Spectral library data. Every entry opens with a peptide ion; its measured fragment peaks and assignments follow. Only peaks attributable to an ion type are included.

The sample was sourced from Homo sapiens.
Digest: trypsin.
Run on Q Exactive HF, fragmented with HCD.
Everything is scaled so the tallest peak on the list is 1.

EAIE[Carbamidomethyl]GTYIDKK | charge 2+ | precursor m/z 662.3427
102.055 0.10 <a1>
129.102 0.57 <y1-18>
130.087 0.11 <y1-17>
136.076 0.15 <Imm-Y>
147.112 0.23 <y1>
159.076 0.77 <internal GT>
173.092 0.22 <a2>
183.077 0.15 <b2-18>
201.087 0.56 <b2>
244.129 0.12 <internal DK>
275.208 0.44 <y2>
296.162 0.05 <b3-18>
300.157 0.11 <internal IE[Carbamidomethyl]>
304.129 0.05 <internal GTY-18>
314.171 0.12 <b3>
322.140 0.05 <internal GTY>
390.236 0.18 <y3>
482.225 0.08 <b4-18>
496.756 0.09 <y8-18^2>
500.238 0.07 <b4>
503.320 0.08 <y4>
505.761 0.10 <y8^2>
562.303 0.25 <y9^2>
597.818 0.07 <y10^2>
653.339 0.32 <precursor-18^2>
666.384 0.14 <y5>
767.428 0.09 <y6>
806.451 0.11 <y7-18>
824.451 1.00 <y7>
992.508 0.07 <y8-18>
1010.516 0.57 <y8>
1123.597 0.19 <y9>
Estimated confidence: 90%